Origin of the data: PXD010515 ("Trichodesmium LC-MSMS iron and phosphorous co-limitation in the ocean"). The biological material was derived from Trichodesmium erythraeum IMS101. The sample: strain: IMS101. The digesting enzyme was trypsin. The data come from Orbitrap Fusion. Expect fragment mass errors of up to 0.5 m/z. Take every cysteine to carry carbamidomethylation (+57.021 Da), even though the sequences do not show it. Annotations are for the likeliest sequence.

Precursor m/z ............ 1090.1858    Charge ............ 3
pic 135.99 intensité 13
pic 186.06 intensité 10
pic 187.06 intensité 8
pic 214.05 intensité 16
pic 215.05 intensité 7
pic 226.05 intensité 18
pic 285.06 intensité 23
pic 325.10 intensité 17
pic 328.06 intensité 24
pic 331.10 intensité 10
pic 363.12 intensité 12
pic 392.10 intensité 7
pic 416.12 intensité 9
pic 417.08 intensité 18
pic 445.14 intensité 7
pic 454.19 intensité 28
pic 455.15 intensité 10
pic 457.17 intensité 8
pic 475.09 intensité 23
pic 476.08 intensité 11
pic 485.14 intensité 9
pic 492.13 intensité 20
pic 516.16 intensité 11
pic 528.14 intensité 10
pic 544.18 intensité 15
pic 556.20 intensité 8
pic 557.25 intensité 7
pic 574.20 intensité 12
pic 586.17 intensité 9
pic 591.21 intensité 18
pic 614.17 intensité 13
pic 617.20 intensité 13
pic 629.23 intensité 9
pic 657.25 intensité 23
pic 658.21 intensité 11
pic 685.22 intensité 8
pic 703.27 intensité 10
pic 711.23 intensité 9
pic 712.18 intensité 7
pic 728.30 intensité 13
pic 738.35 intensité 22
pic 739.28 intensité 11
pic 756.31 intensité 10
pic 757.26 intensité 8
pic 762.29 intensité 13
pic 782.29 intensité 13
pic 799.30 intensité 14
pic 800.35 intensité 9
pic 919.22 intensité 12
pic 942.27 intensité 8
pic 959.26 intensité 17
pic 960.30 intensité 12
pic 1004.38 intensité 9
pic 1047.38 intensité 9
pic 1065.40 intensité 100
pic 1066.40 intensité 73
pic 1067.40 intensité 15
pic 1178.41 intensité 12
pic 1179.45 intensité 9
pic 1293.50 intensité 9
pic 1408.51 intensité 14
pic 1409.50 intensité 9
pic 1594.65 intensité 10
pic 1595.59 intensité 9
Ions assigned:
y3 +SEK 363.12
y4 +E 492.13
y5 +V 591.21
y6 +F 738.35
y9 +PTE 1065.40
y10 +I 1178.41
y11 +D 1293.50
y12 +D 1408.51
y14 +SV 1594.65
b2 +NV 214.05
b3 +A 285.06
b4 +M 416.12
b5 +Q 544.18
b6 +I 657.25
b7 +A 728.30
b8 +A 799.30
b9 +C 959.26
y4-NH3 475.09
y5-NH3 574.20
y9-H2O 1047.38
b7-NH3 711.23
b8-NH3 782.29
b9-NH3 942.27
a2 186.06
a5 516.16
a6 629.23
imm(Y) 135.99
b6 isotope 658.21
y6 isotope 739.28
b8 isotope 800.35
b9 isotope 960.30
y9 isotope 1066.40
y10 isotope 1179.45
y12 isotope 1409.50
y14 isotope 1595.59
Possible identities: {"NVAMQIAACPQVEYVSVDDIPTEFVESEK": 0.99}
Molecular formula: C142H222N34O50S2
Calculated mass: 3267.5315 Da
Order not shown by the fragments: N1-V2, P10-V15, S16-V17, P21-E23, S27-K29